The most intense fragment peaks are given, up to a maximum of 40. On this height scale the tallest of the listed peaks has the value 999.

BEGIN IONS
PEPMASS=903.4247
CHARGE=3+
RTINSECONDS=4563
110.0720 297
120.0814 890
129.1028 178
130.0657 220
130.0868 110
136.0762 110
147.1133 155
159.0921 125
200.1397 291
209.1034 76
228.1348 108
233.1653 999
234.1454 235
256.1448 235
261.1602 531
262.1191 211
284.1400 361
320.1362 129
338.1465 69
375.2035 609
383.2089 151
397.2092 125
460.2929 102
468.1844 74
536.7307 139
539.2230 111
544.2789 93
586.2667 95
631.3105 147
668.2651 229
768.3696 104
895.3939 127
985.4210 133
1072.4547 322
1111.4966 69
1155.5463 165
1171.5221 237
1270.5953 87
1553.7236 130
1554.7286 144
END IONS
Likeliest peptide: LFNISDQHAEPWVVSGC(cam)HSFYSK
Certainty: 99%
Modified residues: carbamidomethylation on C17
Chemical formula: C123H174N32O36S
Theoretical neutral mass: 2707.2489 Da
Error: +1.2 ppm
Intensity explained: 90%
Bonds covered: 13 of 22
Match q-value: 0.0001
Precursor neutral mass: 2707.252 Da
Residues whose order the peaks leave open: L1-F2, I4-E10, P11-W12, G16-C17
Assignments: y1 147.1133 | y2 234.1454 | y3 397.2092 | y4 544.2789 | y5 631.3105 | y6 768.3696 | y8 985.4210 | y9 1072.4547 | y9^2+ 536.7307 | y10 1171.5221 | y10^2+ 586.2667 | y11 1270.5953 | y13 1553.7236 | b2 261.1602 | b3 375.2035 | b10 1155.5463 | y1-18 129.1028 | y1-17 130.0868 | a2 233.1653 | NI-28 internal 200.1397 | HA internal 209.1034 | NI internal 228.1348 | PW-28 internal 256.1448 | FN internal 262.1191 | PW internal 284.1400 | HAE-18 internal 320.1362 | HAE internal 338.1465 | PWV internal 383.2089 | SDQH internal 468.1844 | imm(H) 110.0720 | imm(F) 120.0814 | imm(Y) 136.0762 | imm(W) 159.0921 | y13 M+1 1554.7286

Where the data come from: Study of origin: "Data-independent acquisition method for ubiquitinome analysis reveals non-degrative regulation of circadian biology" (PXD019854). Taxon: Homo sapiens. Experimental condition: strain: U2OS; material: cells; treatment: MG132 (proteasome inhibitor); dose: 10 µM; time: 4 h; medium: DMEM with 10% fetal bovine serum; extract: diGly (K-ε-GG) antibody enrichment; fraction: pool P1. The protease here was trypsin. Mass spectrometer: Q Exactive. Fragmentation method: HCD.